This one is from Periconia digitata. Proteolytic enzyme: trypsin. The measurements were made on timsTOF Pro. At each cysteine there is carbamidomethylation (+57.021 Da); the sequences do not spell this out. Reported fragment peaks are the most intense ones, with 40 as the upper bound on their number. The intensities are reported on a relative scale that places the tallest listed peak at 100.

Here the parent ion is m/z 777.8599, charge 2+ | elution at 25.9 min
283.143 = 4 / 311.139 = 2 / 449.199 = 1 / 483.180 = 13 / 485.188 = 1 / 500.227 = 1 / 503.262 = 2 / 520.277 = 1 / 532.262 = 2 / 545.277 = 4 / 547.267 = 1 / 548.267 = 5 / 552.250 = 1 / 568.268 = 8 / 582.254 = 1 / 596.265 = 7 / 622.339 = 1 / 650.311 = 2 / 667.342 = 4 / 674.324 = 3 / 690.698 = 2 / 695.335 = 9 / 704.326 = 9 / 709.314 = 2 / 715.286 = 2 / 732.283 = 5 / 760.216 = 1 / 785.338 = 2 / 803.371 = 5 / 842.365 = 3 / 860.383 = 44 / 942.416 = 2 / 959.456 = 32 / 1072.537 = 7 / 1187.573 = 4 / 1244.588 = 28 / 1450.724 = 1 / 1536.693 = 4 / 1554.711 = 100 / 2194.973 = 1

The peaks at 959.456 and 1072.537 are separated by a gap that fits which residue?
Measured gap 113.081 versus residue mass 113.084: a match to leucine or isoleucine (L/I).

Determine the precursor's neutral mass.
Neutral mass: 1553.705 Da; formula: (m/z − 1.00728) × 2.

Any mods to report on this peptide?
No, there is none to report.

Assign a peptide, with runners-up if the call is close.
FYGDLVGEENFHK - 99%

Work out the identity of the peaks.
y4 = 545.277, y5 = 674.324, y6 = 803.371, y7 = 860.383, y8 = 959.456, y9 = 1072.537, y10 = 1187.573, y11 = 1244.588, y12^2 = 704.326, b2 = 311.139, b4 = 483.180, b5 = 596.265, b6 = 695.335, y7-18 = 842.365, y8-17 = 942.416, a2 = 283.143, a6 = 667.342, p = 1554.711, YGDL internal = 449.199